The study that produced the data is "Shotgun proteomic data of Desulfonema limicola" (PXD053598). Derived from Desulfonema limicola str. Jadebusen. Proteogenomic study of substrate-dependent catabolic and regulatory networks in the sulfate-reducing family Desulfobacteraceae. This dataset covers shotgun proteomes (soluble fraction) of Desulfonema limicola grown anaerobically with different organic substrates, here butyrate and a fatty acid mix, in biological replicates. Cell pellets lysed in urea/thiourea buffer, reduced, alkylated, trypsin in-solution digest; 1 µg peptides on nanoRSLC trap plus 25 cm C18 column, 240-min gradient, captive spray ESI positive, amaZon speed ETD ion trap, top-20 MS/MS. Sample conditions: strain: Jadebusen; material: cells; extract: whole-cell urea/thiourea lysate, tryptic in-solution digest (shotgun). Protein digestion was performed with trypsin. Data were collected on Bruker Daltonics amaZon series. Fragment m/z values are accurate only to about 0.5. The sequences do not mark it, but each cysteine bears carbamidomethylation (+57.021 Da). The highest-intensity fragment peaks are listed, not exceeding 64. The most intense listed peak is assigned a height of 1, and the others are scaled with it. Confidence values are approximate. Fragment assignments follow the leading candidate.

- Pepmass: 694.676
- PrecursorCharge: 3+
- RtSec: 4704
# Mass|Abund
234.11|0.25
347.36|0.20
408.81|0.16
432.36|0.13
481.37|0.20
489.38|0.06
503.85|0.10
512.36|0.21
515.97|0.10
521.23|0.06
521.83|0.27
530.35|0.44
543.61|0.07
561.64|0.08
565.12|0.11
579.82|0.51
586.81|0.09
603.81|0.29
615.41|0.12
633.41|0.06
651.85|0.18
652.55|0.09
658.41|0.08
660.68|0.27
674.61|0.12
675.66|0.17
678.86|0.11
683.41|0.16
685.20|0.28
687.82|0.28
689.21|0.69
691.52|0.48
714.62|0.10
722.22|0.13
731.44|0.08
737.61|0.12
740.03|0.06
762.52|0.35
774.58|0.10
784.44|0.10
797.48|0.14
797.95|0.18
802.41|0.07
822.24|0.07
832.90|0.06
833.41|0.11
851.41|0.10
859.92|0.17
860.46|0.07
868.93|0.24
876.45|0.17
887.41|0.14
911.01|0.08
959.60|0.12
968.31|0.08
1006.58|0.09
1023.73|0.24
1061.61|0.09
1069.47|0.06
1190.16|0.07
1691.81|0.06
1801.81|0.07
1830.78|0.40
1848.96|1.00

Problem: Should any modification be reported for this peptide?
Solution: No modification to report.

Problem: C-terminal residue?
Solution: Lysine, symbol K.

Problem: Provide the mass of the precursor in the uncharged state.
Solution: Evaluating 3 × (m/z − 1.00728) gives 2081.006 Da.

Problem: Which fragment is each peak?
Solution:
234.11 → y2
347.36 → y3
489.38 → y5
512.36 → y10 2+
521.23 → b10-H2O 2+
530.35 → b10 2+
603.81 → b11 2+
651.85 → b12-H2O 2+
691.52 → y7
740.03 → b14 2+
762.52 → y8
797.48 → b15 2+
832.90 → b16 2+
876.45 → y9
959.60 → b19-H2O 2+
1006.58 → y10-NH3
1023.73 → y10
1848.96 → b18

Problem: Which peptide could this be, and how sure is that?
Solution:
#1 TGSHTYNAQVFNASDAAISK (almost certain)

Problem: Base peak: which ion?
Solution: The peak at m/z 1848.96 is assigned to b18, which represents the first 18 residues (TGSHTYNAQVFNASDAAI), charge 1+.

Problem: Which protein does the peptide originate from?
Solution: Cell adhesion related domain (CARDB)-containing protein (dnl_01830, A0A975B394), residues 416 to 435 (other genes whose proteins hold it: 1).